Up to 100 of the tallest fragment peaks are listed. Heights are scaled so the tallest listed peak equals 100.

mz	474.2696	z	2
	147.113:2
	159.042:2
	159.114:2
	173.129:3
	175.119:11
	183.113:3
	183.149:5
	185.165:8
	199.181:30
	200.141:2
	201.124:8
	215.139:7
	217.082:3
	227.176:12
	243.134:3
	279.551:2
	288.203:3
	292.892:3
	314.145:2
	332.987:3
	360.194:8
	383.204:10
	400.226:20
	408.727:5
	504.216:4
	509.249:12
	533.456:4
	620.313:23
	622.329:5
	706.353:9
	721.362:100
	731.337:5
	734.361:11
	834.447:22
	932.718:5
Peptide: ILTGYPQR
Posterior probability: 99%
Mods: none
Elemental formula: C43H70N12O12
Mass error: +1.1 ppm
Intensity explained: 66%
Cleavages seen: 5 of 7
Neutral mass: 946.525 Da
Cleavage: one end was not made by the enzyme
Matched peaks:
y(1)	175.119
a(2)	199.181
internal-LT	215.139
b(2)	227.176
y(3)-NH3	383.204
y(3)	400.226
y(5)	620.313
y(6)	721.362
y(7)	834.447

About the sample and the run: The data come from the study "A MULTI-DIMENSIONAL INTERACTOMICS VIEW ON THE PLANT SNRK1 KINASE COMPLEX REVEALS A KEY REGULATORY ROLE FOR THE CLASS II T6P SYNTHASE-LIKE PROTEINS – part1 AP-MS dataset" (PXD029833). The sample analysed here came from Arabidopsis thaliana. Proteolysis: trypsin.